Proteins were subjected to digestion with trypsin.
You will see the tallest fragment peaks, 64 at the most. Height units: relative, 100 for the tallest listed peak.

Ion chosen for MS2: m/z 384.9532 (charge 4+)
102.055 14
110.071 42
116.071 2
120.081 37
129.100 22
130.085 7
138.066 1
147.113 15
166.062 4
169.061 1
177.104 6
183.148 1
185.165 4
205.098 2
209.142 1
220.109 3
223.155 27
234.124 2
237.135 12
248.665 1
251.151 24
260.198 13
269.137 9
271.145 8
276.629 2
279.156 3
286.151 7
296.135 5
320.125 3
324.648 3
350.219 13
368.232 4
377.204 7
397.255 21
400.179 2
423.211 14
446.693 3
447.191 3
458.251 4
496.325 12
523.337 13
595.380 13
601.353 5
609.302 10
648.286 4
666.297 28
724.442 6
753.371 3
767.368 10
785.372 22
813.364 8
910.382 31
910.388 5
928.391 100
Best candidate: ERHEGGFDLVHIK (99%)
PTMs: none
Error: -0.5 ppm
Share of listed intensity explained: 77%
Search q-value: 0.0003
Fragment assignments: a1 at 102.06 | imm. H at 110.07 | imm. F at 120.08 | y1-17 at 130.09 | y1 at 147.11 | internal-GF-28 at 177.10 | internal-GF at 205.10 | internal-VH-28 at 209.14 | internal-HI-28 at 223.16 | internal-VH at 237.14 | y4(2+) at 248.67 | internal-HI at 251.15 | y2 at 260.20 | b4(2+) at 276.63 | b2 at 286.15 | b5-18(2+) at 296.14 | internal-GFD at 320.13 | b6-18(2+) at 324.65 | internal-LVH at 350.22 | y3 at 397.26 | b3 at 423.21 | y4 at 496.33 | b6-18 at 648.29 | b6 at 666.30 | y6 at 724.44 | a7 at 785.37 | b7 at 813.36 | b8-18 at 910.38 | b8 at 928.39